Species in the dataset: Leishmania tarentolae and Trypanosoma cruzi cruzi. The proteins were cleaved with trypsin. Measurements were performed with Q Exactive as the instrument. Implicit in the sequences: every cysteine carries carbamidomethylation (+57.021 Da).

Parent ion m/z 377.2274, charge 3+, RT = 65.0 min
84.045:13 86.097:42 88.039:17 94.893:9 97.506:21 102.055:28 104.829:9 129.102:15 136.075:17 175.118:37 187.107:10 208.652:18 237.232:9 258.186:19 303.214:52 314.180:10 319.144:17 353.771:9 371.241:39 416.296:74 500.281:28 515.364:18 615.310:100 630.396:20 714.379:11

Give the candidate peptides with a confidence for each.
RTLEDVLKR
Est. probability: 99%

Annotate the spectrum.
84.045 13 immonium E-H2O
86.097 42 immonium L/I
88.039 17 immonium D
94.893 9 none
97.506 21 none
102.055 28 immonium E
104.829 9 none
129.102 15 none
136.075 17 none
175.118 37 y_1+
187.107 10 none
208.652 18 y_3++
237.232 9 none
258.186 19 y_4++
303.214 52 y_2+
314.180 10 none
319.144 17 none
353.771 9 none
371.241 39 b_3+
416.296 74 y_3+
500.281 28 b_4+
515.364 18 y_4+
615.310 100 b_5+
630.396 20 y_5+
714.379 11 b_6+

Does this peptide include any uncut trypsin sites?
The sequence shows 2: after R1 and K8.